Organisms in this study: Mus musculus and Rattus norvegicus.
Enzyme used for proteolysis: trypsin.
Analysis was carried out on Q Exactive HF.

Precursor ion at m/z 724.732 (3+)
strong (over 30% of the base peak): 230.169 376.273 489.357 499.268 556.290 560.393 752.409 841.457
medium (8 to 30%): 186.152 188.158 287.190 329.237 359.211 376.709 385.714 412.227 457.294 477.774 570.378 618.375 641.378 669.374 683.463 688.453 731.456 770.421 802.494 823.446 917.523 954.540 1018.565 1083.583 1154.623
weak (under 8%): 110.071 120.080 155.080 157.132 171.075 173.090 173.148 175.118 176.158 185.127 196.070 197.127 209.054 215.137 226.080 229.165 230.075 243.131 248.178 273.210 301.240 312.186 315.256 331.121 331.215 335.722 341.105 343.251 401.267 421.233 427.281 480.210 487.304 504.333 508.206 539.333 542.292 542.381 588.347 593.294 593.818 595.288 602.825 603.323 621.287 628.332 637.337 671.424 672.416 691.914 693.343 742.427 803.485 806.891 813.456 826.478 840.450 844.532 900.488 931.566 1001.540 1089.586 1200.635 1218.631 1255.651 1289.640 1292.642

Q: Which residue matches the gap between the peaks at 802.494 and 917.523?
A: Measured gap 115.029 versus residue mass 115.027: a match to aspartate (D).

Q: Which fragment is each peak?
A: y1 +K(+229.16) at 376.273, y2 +I at 489.357, y3 +A at 560.393, y4 +Q at 688.453, y5 +N at 802.494, y6 +D at 917.523, y7 +T at 1018.565, y12++ at 752.409, b1 +(+229.16)-G at 287.190, b3 +PD at 499.268, b4 +G at 556.290, b5 +L at 669.374, b6 +T at 770.421, b7 +A at 841.457, b8 +L at 954.540, b9 +E at 1083.583, b10 +A at 1154.623, y3-H2O at 542.381, y4-NH3 at 671.424, y6-NH3 at 900.488, y7-NH3 at 1001.540, y9-H2O at 1200.635, b7-H2O at 823.446, a5 at 641.378, a6 at 742.427, internal TA-H2O at 155.080, internal AL-CO at 157.132, internal TA at 173.090, internal AL at 185.127, internal LT-H2O at 197.127, internal LT at 215.137, internal DN at 230.075, internal LE at 243.131, internal TDN at 331.121, cleaved tag at 230.169

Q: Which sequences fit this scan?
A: (+229.16)-GPDGLTALEATDNQAIK(+229.16)
Estimated confidence: 0.99
Not ruled out: none close

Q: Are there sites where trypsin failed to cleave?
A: None.